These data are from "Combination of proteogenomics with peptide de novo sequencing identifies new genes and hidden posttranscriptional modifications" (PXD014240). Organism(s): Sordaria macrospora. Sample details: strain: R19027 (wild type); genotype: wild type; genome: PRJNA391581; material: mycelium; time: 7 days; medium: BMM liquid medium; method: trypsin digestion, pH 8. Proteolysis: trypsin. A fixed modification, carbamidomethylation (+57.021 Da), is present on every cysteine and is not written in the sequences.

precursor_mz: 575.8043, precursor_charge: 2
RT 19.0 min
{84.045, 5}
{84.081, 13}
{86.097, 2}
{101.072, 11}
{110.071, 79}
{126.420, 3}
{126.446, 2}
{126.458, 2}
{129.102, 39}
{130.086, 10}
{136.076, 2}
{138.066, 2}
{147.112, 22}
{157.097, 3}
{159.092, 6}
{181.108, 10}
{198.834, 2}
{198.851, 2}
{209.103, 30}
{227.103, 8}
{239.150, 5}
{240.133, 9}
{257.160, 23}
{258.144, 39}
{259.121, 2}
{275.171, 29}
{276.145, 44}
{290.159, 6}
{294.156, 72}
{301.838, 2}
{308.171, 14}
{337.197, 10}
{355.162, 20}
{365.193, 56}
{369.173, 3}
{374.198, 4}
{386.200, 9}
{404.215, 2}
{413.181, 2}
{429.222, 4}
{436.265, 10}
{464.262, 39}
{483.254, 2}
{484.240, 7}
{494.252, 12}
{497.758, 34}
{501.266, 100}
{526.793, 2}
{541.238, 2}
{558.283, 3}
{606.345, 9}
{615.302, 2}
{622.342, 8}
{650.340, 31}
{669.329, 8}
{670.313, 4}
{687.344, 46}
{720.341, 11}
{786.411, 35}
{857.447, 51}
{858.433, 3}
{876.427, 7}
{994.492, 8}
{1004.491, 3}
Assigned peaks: y1 +K 147.112; y2 +Q 275.171; y3 +E 404.215; y4 +P 501.266; y5 +W 687.344; y6 +V 786.411; y7 +A 857.447; y7++ 429.222; y8++ +H 497.758; b2 +GV 157.097; b3 +H 294.156; b4 +A 365.193; b5 +V 464.262; b6 +W 650.340; b7++ +P 374.198; b8 +E 876.427; b9 +Q 1004.491; y1-NH3 130.086; y2-H2O 257.160; y2-NH3 258.144; y3-H2O 386.200; y4-H2O 483.254; y4-NH3 484.240; y5-H2O 669.329; y5-NH3 670.313; b3-H2O 276.145; b8-H2O 858.433; a2 129.102; a4 337.197; a5 436.265; a6 622.342; internal-HA-CO 181.108; internal-HA 209.103; internal-PE 227.103; internal-VHA 308.171; internal-PEQ 355.162; internal-WPE 413.181; internal-HAVW 494.252; internal-WPEQ 541.238; imm E-H2O 84.045; imm K-NH3 84.081; imm Q 101.072; imm H 110.071; imm W 159.092
Suggested sequence: GVHAVWPEQK [very high, 99%]
Mods: none; Mass error: +0.8 ppm; Matched intensity: 92%; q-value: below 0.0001; Protein's organism: Sordaria macrospora; Measured neutral mass: 1149.594 Da; Stretches of unproven order: G1-V2